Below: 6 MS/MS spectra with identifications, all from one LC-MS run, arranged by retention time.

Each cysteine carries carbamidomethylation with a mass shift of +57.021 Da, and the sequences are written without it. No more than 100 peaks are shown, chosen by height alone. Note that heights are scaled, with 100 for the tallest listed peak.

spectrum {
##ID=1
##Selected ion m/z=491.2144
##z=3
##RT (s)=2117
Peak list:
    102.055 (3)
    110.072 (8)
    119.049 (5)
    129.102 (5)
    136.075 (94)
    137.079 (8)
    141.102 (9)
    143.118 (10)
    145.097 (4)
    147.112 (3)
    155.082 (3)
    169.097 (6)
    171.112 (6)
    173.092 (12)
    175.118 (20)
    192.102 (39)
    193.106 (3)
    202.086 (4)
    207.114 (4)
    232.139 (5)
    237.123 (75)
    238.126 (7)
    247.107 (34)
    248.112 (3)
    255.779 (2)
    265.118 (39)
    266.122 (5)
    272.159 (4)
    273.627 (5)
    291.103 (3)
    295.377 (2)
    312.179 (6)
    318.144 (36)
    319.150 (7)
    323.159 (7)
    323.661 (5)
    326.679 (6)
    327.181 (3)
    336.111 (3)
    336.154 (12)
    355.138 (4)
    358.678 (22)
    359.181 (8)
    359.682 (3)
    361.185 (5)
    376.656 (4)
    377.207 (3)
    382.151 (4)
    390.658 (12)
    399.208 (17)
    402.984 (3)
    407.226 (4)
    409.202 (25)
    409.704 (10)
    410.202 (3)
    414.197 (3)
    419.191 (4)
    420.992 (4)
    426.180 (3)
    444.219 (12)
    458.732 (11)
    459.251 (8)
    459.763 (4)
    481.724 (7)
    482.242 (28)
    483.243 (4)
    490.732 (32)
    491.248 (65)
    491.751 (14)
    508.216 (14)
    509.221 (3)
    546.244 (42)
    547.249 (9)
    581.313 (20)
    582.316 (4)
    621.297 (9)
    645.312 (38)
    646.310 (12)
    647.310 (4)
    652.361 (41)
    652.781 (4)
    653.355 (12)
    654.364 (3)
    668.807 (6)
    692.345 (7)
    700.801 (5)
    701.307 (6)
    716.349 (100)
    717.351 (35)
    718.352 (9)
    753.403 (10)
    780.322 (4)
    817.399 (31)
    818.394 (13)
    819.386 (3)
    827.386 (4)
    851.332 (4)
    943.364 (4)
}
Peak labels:
* 175.118 = y1
* 508.216 = y4
* 444.219 = y4-CH4SO
* 390.658 = b7 2+
* 141.102 = a2
* 621.297 = y5
* 110.072 = imm H
* 692.345 = y6
* 701.307 = y12 2+ M+1
* 668.807 = y12-CH4SO 2+
* 169.097 = b2
* 232.139 = y2
* 361.185 = y3
* 700.801 = y12 2+
* 780.322 = b7
* 851.332 = b8
* 382.151 = b7-NH3 2+
* 509.221 = y4 M+1
* 426.180 = b8 2+
* 102.055 = imm E
Interpretation: APGEHCQAIM[+15.9949]EGR - good
Formula: C58H94N20O21S2
Calculated monoisotopic mass: 1470.6344 Da
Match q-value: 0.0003
Protein: DNA polymerase III subunit gamma/tau (dnaX, Q1MN29)
Precursor neutral mass: 1470.621 Da

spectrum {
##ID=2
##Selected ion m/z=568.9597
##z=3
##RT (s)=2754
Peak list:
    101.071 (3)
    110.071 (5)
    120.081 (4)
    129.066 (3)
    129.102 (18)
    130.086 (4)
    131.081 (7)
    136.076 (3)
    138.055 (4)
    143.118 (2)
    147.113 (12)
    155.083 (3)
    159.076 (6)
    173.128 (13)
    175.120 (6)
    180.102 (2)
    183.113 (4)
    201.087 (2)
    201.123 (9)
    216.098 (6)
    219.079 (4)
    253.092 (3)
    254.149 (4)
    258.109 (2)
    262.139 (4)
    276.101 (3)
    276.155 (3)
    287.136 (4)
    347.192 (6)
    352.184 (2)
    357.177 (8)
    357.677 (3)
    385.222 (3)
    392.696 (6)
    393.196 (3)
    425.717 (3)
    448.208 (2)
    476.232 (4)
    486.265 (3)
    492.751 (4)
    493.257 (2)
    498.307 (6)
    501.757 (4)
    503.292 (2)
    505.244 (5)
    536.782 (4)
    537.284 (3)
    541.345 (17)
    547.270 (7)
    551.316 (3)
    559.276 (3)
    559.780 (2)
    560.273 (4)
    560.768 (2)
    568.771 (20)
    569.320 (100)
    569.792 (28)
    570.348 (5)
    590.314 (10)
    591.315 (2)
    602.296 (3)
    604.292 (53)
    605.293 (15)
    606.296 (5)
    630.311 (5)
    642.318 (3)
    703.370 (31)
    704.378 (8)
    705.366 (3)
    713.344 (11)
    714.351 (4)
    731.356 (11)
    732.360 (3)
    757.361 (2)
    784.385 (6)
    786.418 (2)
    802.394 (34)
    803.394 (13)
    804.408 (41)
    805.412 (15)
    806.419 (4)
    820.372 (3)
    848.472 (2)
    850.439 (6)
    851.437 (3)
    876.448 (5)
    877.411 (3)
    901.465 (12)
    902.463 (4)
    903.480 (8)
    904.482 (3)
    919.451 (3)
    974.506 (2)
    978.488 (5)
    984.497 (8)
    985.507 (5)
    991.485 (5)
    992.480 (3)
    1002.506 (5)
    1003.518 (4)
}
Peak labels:
* 604.292 = y6
* 804.408 = y8
* 802.394 = b8
* 703.370 = y7
* 129.102 = y1-H2O
* 605.293 = y6 M+1
* 805.412 = y8 M+1
* 173.128 = VT-CO internal
* 803.394 = b8 M+1
* 901.465 = b9
* 147.113 = y1
* 713.344 = b7-H2O
* 731.356 = b7
* 201.123 = VT internal
* 984.497 = b10-H2O
* 903.480 = y9
* 704.378 = y7 M+1
* 357.177 = b7-H2O 2+
* 547.270 = y5
* 392.696 = b8-H2O 2+
* 784.385 = b8-H2O
* 347.192 = y3
* 1002.506 = b10
* 630.311 = b6
* 606.296 = y6 M+2
* 985.507 = b10-H2O M+1
* 130.086 = y1-NH3
* 902.463 = b9 M+1
* 806.419 = y8 M+2
* 183.113 = b2-NH3
* 501.757 = b10 2+
* 714.351 = b7-H2O M+1
* 492.751 = b10-H2O 2+
* 1003.518 = b10 M+1
* 476.232 = y4
* 393.196 = b8-H2O 2+ M+1
* 559.276 = b5
* 101.071 = GA-CO internal
* 904.482 = y9 M+1
* 732.360 = b7 M+1
* 276.155 = y2
* 129.066 = GA internal
* 357.677 = b7-H2O 2+ M+1
* 352.184 = y7 2+
* 493.257 = b10-H2O 2+ M+1
* 201.087 = AE internal
* 974.506 = y10
* 258.109 = GAE internal
Interpretation: KAETEATAVTVGAEAEK - firm
Formula: C71H121N19O29
Calculated monoisotopic mass: 1703.8578 Da
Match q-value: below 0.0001
Precursor neutral mass: 1703.857 Da

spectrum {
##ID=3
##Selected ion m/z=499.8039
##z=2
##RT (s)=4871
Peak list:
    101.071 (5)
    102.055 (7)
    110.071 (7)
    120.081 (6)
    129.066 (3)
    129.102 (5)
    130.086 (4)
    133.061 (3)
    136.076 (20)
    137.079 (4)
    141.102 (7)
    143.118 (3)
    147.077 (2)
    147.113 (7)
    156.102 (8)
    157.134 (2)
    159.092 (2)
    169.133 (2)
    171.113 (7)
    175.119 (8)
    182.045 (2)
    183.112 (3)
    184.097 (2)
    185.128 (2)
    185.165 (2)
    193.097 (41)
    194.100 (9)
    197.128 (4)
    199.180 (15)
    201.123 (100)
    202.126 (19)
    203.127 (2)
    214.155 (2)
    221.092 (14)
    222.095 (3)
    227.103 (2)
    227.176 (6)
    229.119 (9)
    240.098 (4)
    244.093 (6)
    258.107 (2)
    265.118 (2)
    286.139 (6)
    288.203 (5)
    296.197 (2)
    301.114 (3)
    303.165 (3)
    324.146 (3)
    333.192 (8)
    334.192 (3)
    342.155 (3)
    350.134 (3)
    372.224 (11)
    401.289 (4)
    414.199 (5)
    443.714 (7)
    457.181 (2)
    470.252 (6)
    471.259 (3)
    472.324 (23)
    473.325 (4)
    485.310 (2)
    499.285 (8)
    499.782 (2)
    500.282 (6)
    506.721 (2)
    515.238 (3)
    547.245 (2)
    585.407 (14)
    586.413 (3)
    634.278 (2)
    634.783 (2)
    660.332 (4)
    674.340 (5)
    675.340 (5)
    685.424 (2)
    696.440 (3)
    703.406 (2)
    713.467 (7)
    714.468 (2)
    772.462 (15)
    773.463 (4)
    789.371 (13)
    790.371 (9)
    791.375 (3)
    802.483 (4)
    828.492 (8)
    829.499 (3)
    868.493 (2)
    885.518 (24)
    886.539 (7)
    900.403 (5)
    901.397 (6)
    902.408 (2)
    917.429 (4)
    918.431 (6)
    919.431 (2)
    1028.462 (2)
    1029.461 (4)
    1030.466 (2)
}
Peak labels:
* 885.518 = y8
* 472.324 = y4
* 585.407 = y5
* 828.492 = y7
* 175.119 = y1
* 713.467 = y6
* 171.113 = b2
* 286.139 = b3
* 414.199 = b4
* 101.071 = imm Q
* 288.203 = y2
* 401.289 = y3
* 473.325 = y4 M+1
* 143.118 = a2
* 829.499 = y7 M+1
* 696.440 = y6-NH3
* 301.114 = GDQ internal
* 586.413 = y5 M+1
* 714.468 = y6 M+1
* 868.493 = y8-NH3
Interpretation: LGDQIAILR - firm
Formula: C44H79N13O13
Calculated monoisotopic mass: 997.5920 Da
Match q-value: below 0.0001
Precursor neutral mass: 997.593 Da

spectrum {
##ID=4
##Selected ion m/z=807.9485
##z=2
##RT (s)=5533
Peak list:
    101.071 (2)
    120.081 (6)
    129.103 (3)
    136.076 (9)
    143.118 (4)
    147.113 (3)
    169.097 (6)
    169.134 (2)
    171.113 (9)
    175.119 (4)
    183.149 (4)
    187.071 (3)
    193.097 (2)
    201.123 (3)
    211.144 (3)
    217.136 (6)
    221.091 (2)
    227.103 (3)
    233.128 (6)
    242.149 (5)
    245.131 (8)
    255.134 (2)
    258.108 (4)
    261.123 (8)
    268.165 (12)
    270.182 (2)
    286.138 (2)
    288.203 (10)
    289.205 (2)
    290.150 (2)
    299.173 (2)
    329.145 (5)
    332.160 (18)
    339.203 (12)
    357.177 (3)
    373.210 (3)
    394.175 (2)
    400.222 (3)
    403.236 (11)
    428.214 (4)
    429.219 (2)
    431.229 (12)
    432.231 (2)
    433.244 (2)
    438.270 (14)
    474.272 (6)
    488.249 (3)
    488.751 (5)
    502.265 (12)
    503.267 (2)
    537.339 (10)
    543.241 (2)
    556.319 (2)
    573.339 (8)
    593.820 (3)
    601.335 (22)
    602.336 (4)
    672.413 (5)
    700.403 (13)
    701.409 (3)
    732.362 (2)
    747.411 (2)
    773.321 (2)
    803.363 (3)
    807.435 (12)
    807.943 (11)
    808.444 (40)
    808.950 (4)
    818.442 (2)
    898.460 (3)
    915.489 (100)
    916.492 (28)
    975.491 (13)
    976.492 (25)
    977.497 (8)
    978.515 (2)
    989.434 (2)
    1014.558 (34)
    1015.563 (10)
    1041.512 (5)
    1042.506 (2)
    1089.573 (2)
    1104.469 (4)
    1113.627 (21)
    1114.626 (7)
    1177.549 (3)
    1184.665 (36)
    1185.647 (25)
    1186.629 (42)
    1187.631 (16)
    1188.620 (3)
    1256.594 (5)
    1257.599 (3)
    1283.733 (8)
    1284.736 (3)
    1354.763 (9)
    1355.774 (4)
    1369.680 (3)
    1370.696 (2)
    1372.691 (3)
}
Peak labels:
* 915.489 = y9
* 1184.665 = y12
* 1014.558 = y10
* 916.492 = y9 M+1
* 601.335 = b6
* 1113.627 = y11
* 332.160 = b3
* 438.270 = PAVAV internal
* 700.403 = b7
* 502.265 = b5
* 268.165 = PAV internal
* 339.203 = PAVA internal
* 431.229 = b4
* 807.943 = precursor 2+
* 403.236 = a4
* 1015.563 = y10 M+1
* 288.203 = y2
* 537.339 = PAVAVV internal
* 1354.763 = y14
* 136.076 = imm Y
* 573.339 = a6
* 261.123 = b2
* 1283.733 = y13
* 1114.626 = y11 M+1
* 169.097 = PA internal
* 233.128 = a2
* 474.272 = a5
* 602.336 = b6 M+1
* 175.119 = y1
* 1355.774 = y14 M+1
* 701.409 = b7 M+1
* 400.222 = y3-NH3
* 1284.736 = y13 M+1
* 898.460 = y9-NH3
* 289.205 = y2 M+1
* 503.267 = b5 M+1
* 818.442 = y8
* 270.182 = VAV internal
* 432.231 = b4 M+1
Interpretation: YPAVAVVPAGSSVEIR - firm
Formula: C73H119N19O22
Calculated monoisotopic mass: 1613.8777 Da
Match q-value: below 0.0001
Protein: SH3b domain-containing protein (RL0155, Q1MN08)
Precursor neutral mass: 1613.882 Da
Further peaks fit a co-eluting peptide: VAAGEPLPFAQEDIR (2+, m/z 806.92): b2 171.113, b3 242.149, b4 299.173, b5 428.214, y8 975.491

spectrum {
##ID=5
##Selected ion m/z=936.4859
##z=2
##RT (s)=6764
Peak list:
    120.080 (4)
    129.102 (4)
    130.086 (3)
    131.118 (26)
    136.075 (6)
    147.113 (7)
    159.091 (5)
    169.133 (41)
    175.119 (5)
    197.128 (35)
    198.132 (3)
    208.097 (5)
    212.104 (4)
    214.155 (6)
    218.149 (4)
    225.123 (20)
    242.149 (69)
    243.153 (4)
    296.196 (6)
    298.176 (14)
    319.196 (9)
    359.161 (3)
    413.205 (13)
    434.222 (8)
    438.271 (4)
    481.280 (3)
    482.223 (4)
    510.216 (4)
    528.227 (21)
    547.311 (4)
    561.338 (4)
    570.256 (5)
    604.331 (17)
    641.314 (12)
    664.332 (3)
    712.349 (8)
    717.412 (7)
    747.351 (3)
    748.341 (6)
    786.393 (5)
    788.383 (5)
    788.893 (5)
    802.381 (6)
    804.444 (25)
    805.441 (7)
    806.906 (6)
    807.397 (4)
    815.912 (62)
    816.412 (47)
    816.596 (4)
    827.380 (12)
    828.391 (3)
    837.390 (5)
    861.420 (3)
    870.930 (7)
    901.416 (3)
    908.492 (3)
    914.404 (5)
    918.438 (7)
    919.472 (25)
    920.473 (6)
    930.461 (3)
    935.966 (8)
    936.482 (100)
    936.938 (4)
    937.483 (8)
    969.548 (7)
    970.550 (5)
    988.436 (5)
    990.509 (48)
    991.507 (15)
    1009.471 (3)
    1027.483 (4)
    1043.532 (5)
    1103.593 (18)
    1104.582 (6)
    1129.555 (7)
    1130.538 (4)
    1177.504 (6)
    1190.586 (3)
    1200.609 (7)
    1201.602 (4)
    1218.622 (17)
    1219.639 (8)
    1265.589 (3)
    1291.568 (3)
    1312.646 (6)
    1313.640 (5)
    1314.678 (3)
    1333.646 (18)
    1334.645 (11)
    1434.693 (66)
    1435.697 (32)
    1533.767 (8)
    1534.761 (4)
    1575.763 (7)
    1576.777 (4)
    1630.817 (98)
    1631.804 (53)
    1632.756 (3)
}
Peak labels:
* 936.482 = precursor 2+
* 1630.817 = y16
* 242.149 = b2
* 1434.693 = y14
* 815.912 = y16 2+
* 990.509 = y10
* 816.412 = y16 2+ M+1
* 169.133 = PV-CO internal
* 197.128 = PV internal
* 1435.697 = y14 M+1
* 919.472 = y9
* 804.444 = y8
* 528.227 = PVTDD internal
* 225.123 = b2-NH3
* 1103.593 = y11
* 1333.646 = y13
* 1218.622 = y12
* 604.331 = y6
* 991.507 = y10 M+1
* 298.176 = PVT internal
* 413.205 = PVTD internal
* 641.314 = PVTDDI internal
* 1334.645 = y13 M+1
* 319.196 = y3
* 1533.767 = y15
* 434.222 = y4
* 1200.609 = y12-H2O
* 717.412 = y7
* 805.441 = y8 M+1
* 870.930 = y17-H2O 2+
* 147.113 = y1
* 806.906 = y16-H2O 2+
* 214.155 = a2
* 920.473 = y9 M+1
* 807.397 = y16-NH3 2+
* 129.102 = y1-H2O
* 1534.761 = y15 M+1
* 547.311 = y5
* 1201.602 = y12-H2O M+1
* 243.153 = b2 M+1
* 218.149 = y2
* 438.271 = b4
* 198.132 = PV internal M+1
* 130.086 = y1-NH3
Interpretation: IQPVTDDIADSLGLDTAK - firm
Formula: C80H134N20O31
Calculated monoisotopic mass: 1870.9524 Da
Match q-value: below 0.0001
Precursor neutral mass: 1870.957 Da

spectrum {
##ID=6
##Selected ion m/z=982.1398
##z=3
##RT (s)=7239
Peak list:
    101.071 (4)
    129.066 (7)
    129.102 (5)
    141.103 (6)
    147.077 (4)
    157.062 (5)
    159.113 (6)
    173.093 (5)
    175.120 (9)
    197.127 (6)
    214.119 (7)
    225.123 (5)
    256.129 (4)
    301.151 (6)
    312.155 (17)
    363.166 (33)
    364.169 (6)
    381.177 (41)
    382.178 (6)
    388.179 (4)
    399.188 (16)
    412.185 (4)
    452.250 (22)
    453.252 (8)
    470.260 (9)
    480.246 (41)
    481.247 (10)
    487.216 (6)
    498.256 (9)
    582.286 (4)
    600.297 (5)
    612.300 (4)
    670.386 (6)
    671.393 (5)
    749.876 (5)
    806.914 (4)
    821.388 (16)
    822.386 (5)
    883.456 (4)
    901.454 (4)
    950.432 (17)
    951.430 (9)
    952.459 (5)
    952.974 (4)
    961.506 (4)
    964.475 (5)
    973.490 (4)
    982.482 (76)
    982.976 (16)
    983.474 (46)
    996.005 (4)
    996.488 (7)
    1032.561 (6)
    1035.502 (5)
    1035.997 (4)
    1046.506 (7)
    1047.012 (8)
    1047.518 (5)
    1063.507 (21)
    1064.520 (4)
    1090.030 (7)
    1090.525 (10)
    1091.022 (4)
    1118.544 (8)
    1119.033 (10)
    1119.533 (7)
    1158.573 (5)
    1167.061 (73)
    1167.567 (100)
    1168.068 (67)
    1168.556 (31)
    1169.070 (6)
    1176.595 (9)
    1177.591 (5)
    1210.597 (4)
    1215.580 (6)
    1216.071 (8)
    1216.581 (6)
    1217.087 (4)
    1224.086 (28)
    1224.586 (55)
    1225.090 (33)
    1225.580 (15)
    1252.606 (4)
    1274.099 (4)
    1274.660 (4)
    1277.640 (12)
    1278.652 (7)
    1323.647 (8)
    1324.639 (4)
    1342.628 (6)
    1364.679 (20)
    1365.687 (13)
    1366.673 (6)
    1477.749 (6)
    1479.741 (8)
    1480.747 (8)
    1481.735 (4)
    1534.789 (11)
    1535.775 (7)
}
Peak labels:
* 1167.567 = y21 2+ M+1
* 1167.061 = y21 2+
* 1168.068 = y21 2+ M+2
* 1224.586 = y22 2+ M+1
* 381.177 = b4-H2O
* 480.246 = b5-H2O
* 1225.090 = y22 2+ M+2
* 1224.086 = y22 2+
* 312.155 = b3
* 399.188 = b4
* 481.247 = b5-H2O M+1
* 1090.525 = y19 2+ M+1
* 498.256 = b5
* 470.260 = a5
* 1047.012 = y18 2+ M+1
* 1118.544 = y20 2+
* 996.488 = b18-H2O 2+
* 1090.030 = y19 2+
* 1046.506 = y18 2+
* 301.151 = SVN internal
* 382.178 = b4-H2O M+1
* 1215.580 = y22-NH3 2+
* 197.127 = a2
* 1342.628 = y12
* 952.459 = y16 2+
* 225.123 = b2
* 1047.518 = y18 2+ M+2
* 749.876 = y13 2+
* 101.071 = imm Q
* 996.005 = y17 2+
* 1091.022 = y19 2+ M+2
* 612.300 = b6
Interpretation: [-17.0265]-QLSSVNPGSTSYEIRPFYVFRPGDASS - good
Formula: C132H194N34O43
Calculated monoisotopic mass: 2943.4039 Da
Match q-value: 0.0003
Precursor neutral mass: 2943.398 Da
Further peaks fit a co-eluting peptide: ATADAGLSTLIEGVEMTER (2+, m/z 982.49): b2 173.093, y1 175.120, b6 487.216, b7 600.297, y7 821.388, y9 1063.507, y10 1176.595, y11 1277.640, y12 1364.679, y13 1477.749

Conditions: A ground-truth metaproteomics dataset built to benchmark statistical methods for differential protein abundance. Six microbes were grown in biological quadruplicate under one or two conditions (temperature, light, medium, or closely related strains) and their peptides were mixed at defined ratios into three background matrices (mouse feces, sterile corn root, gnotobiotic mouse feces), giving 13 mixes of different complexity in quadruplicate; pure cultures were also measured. Enzyme used for proteolysis: trypsin. Spectra were recorded on Orbitrap Exploris 480 using HCD fragmentation.